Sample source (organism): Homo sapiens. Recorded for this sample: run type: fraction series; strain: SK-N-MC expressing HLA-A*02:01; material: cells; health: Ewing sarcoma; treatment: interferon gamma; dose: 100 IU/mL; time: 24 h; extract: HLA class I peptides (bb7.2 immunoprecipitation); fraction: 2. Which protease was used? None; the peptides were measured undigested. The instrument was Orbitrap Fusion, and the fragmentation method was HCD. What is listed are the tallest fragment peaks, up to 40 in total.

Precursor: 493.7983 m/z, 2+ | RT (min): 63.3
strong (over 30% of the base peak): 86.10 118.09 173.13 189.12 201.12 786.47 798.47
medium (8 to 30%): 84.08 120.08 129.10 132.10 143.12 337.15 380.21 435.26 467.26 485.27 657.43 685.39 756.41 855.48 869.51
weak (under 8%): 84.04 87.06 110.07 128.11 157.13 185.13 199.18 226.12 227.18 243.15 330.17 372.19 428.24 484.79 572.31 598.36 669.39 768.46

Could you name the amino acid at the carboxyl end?
Valine [V].

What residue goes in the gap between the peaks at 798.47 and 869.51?
Gap: 71.04 | Match: alanine (A) | Residue mass: 71.04

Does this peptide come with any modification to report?
No modifications to list.

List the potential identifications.
SLENKILAV
Match probability: 0.99

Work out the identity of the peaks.
173.13 [a2], 86.10 [imm(L/I)], 201.12 [b2], 786.47 [y7], 118.09 [y1], 798.47 [b7], 189.12 [y2], 869.51 [b8], 84.08 [imm(K-NH3)], 685.39 [b6], 435.26 [b8++], 657.43 [y6], 485.27 [internal LENK], 87.06 [imm(N)], 199.18 [internal IL-CO], 243.15 [internal NK], 572.31 [b5], 330.17 [b3], 185.13 [internal LA], 484.79 [parent-H2O++], 372.19 [internal ENK], 84.04 [imm(E-H2O)], 227.18 [internal IL], 768.46 [y7-H2O], 157.13 [internal LA-CO]

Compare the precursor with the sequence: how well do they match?
Calculation gives m/z 493.7977, hence an error of +1.3 ppm.

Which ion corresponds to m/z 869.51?
For m/z 869.51, the assignment is b8: the first 8 residues (SLENKILA), charge 1+.